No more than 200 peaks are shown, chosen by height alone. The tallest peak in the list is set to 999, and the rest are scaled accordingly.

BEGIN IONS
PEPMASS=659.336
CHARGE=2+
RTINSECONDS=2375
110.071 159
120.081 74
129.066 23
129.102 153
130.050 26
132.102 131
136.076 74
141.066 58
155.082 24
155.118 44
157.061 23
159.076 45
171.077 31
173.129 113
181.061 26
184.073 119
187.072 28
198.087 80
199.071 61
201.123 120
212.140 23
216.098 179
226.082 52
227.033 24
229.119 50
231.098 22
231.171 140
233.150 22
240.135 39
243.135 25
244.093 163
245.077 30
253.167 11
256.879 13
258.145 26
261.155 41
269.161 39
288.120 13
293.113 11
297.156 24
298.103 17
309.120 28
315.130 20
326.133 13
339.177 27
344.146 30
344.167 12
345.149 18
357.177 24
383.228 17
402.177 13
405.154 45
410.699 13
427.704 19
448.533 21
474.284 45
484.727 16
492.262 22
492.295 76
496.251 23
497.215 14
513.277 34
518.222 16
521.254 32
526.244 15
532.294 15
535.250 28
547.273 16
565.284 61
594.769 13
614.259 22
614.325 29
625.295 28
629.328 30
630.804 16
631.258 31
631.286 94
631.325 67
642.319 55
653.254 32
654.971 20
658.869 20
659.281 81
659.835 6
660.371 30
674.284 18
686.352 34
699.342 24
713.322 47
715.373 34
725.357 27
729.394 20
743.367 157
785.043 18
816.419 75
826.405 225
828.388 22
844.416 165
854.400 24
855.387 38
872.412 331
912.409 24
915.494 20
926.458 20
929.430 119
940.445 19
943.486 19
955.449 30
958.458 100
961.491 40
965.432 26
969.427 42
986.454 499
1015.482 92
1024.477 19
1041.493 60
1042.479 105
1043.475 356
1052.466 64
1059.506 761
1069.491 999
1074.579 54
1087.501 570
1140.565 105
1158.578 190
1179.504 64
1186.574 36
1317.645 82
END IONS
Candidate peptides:
- NELRETEGGTVL (0.99)
Calculated monoisotopic mass: 1316.6572 Da; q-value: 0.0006; Protein match: Structural maintenance of chromosomes protein 3 (SMC3, Q9UQE7); Position in protein: 848-859; Precursor neutral mass: 1316.657 Da
Fragment ions:
132.102	y1
141.066	int(GT-H2O)
159.076	int(GT)
173.129	int(TV-CO)
187.072	int(EG)
201.123	int(TV)
216.098	a2
226.082	b2-H2O
231.098	int(ET)
231.171	y2
240.135	int(GTV-H2O)
243.135	int(EL)
244.093	b2
258.145	int(GTV)
288.120	int(TEG)
357.177	b3
427.704	b7-H2O 2+
484.727	b9-H2O 2+
496.251	b4-NH3
513.277	b4
535.250	b10-H2O 2+
614.325	a5
625.295	b5-NH3
642.319	b5
715.373	a6
725.357	b6-H2O
743.367	b6
844.416	a7
854.400	b7-H2O
855.387	b7-NH3
872.412	b7
912.409	b8-NH3
929.430	b8
943.486	y9-H2O
958.458	a9
961.491	y9
969.427	b9-NH3
986.454	b9
1059.506	a10
1069.491	b10-H2O
1074.579	y10
1087.501	b10
1158.578	a11
1186.574	b11

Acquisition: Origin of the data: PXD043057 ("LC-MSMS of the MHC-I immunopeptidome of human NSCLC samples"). Sample species: Homo sapiens. Sample details: material: lung tumor tissue; clinical group: non-small cell lung carcinoma; extract: MHC class I immunoprecipitation (W6/32), eluted peptides. Sample preparation did not include digestion with a protease. Note that the instrument was orbitrap.